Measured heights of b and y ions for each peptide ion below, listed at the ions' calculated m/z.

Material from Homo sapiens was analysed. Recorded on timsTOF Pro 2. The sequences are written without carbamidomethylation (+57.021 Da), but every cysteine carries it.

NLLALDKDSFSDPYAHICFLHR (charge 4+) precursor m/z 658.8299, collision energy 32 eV
228.134 / 5 (b2)
312.178 / 7 (y2)
341.218 / 19 (b3)
412.255 / 9 (b4)
423.226 / 7 (y6++)
425.262 / 12 (y3)
491.756 / 35 (y7++)
525.340 / 7 (b5)
527.274 / 27 (y8++)
572.330 / 18 (y4)
602.814 / 5 (b11++)
608.806 / 23 (y9++)
640.366 / 1 (b6)
657.332 / 100 (y10++)
660.328 / 2 (b12++)
708.854 / 5 (b13++)
714.846 / 8 (y11++)
732.361 / 48 (y5)
758.362 / 7 (y12++)
768.461 / 1 (b7)
790.386 / 6 (b14++)
831.896 / 8 (y13++)
845.445 / 22 (y6)
875.412 / 10 (y14++)
883.488 / 3 (b8)
932.925 / 11 (y15++)
970.520 / 4 (b9)
982.504 / 29 (y7)
996.973 / 5 (y16++)
1053.541 / 18 (y8)
1054.486 / 5 (y17++)
1111.028 / 8 (y18++)
1146.547 / 4 (y19++)
1216.604 / 6 (y9)
1259.631 / 3 (y21++)
1313.657 / 7 (y10)
1319.648 / 2 (b12)
1428.684 / 1 (y11)
1515.716 / 3 (y12)

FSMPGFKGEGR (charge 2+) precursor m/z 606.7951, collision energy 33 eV
235.108 / 25 (b2)
361.183 / 99 (y3)
418.204 / 100 (y4)
546.299 / 99 (y5)
693.368 / 12 (y6)
750.389 / 74 (y7)
847.442 / 40 (y8)
1065.515 / 12 (y10)

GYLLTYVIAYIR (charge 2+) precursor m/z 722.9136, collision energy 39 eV
221.092 / 41 (b2)
334.176 / 88 (b3)
447.260 / 57 (b4)
451.266 / 100 (y3)
522.303 / 64 (y4)
548.308 / 65 (b5)
635.388 / 51 (y5)
711.371 / 10 (b6)
734.456 / 39 (y6)
897.519 / 67 (y7)
998.567 / 79 (y8)
1111.651 / 41 (y9)
1224.735 / 11 (y10)

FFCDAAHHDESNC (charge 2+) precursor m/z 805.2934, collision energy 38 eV
293.091 / 100 (y2)
295.144 / 35 (b2)
380.123 / 32 (y3)
455.175 / 81 (b3)
570.202 / 68 (b4)
761.252 / 51 (y6)
849.335 / 67 (b7)
898.311 / 17 (y7)
969.348 / 86 (y8)
986.394 / 31 (b8)
1040.385 / 97 (y9)
1101.421 / 31 (b9)
1155.412 / 17 (y10)
1230.463 / 74 (b10)
1315.443 / 31 (y11)
1317.495 / 14 (b11)
1431.538 / 51 (b12)
1462.511 / 17 (y12)

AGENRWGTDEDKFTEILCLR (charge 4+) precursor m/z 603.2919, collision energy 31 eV
288.203 / 31 (y2)
448.234 / 51 (y3)
494.218 / 47 (b9++)
528.253 / 32 (b5)
561.318 / 100 (y4)
674.402 / 51 (y5)
714.332 / 21 (b6)
769.880 / 38 (y12++)
771.353 / 48 (b7)
803.444 / 34 (y6)
868.879 / 40 (b15++)
872.401 / 25 (b8)
904.492 / 33 (y7)
1051.560 / 24 (y8)
1179.655 / 10 (y9)
1231.497 / 8 (b11)

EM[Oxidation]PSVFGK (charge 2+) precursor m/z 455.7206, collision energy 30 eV
277.085 / 44 (b2)
351.203 / 59 (y3)
450.271 / 97 (y4)
537.303 / 60 (y5)
634.356 / 100 (y6)